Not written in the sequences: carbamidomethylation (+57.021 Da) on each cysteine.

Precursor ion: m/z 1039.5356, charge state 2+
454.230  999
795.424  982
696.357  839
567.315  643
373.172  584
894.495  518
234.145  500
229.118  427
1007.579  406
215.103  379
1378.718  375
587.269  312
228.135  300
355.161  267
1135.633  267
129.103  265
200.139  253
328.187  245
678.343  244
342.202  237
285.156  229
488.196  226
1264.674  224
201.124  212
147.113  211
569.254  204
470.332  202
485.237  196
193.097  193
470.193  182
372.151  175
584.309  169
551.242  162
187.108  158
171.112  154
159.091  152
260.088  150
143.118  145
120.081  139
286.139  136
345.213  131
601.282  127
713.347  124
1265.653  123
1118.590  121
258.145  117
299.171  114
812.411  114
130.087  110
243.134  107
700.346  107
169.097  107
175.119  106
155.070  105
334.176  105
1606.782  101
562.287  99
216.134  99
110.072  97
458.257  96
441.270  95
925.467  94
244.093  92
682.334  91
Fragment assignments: -
Likeliest peptide: unassigned
Precursor neutral mass: 2077.057 Da

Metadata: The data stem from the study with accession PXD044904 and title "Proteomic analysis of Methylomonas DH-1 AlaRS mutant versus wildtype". Sample species: Methylomonas sp. The study asks why a single-point mutation (L219M) in alanyl-tRNA synthetase raises lactate tolerance in the methanotroph Methylomonas sp. DH-1. Whole-cell proteomes of strains carrying wild-type AlaRS or AlaRS L219M were compared under normal growth and lactate stress. Sample conditions: strain: DH-1; material: cells; medium: nitrate mineral salts medium with 20% methane. Digested with trypsin. Instrument = Q Exactive Plus; fragmentation = HCD.